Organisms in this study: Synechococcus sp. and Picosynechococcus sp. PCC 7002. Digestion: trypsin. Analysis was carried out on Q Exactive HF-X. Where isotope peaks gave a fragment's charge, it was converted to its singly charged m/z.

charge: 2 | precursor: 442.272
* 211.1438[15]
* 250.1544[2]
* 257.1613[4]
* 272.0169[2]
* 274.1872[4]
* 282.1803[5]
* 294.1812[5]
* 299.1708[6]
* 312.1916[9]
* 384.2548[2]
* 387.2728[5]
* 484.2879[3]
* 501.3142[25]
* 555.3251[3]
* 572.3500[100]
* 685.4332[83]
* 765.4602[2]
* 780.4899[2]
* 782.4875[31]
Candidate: TPLANIVR
Posterior probability: 65%
Also possible: TPLANLVR [35%]
The sequence fits with Ile and with Leu.
Precursor neutral mass: 882.529 Da
Fragment matches (best match): int. PL (211.1438), y2-NH3+ (257.1613), y2+ (274.1872), int. PLA (282.1803), b3-H2O+ (294.1812), int. LAN (299.1708), b3+ (312.1916), y3+ (387.2728), y4-NH3+ (484.2879), y4+ (501.3142), y5-NH3+ (555.3251), y5+ (572.3500), y6+ (685.4332), y7-NH3+ (765.4602), y7+ (782.4875)